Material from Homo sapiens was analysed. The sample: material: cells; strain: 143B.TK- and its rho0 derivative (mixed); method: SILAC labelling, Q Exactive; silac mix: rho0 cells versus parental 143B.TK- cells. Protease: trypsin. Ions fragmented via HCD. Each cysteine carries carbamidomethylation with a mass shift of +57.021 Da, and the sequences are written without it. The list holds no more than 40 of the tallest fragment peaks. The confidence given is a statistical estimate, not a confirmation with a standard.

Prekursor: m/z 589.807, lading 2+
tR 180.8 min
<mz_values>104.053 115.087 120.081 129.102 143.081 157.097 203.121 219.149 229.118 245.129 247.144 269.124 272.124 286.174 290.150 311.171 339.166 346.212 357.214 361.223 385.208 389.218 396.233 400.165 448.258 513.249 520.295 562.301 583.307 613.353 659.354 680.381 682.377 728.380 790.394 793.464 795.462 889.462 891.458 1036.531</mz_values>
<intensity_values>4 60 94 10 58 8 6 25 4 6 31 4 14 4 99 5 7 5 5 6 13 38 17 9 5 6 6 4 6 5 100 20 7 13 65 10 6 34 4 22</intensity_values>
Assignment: (carb)-VFVMPNGMLK
Estimated probability: 0.99
Close rivals: none found
Modified residues: carbamylation on the N-terminus
Protein's organism: Homo sapiens
Precursor neutral mass: 1177.599 Da
Residues the ladder does not order: G7-K10
Fragment assignments: {"448.258": "y4", "562.301": "y5", "659.354": "y6", "790.394": "y7", "889.462": "y8", "1036.531": "y9", "143.081": "b1", "290.150": "b2", "389.218": "b3", "129.102": "y1-H2O", "115.087": "a1", "361.223": "a3", "219.149": "internal FV-CO", "247.144": "internal FV", "269.124": "internal PNG", "400.165": "internal MPNG", "513.249": "internal PNGML", "104.053": "imm M", "120.081": "imm F"}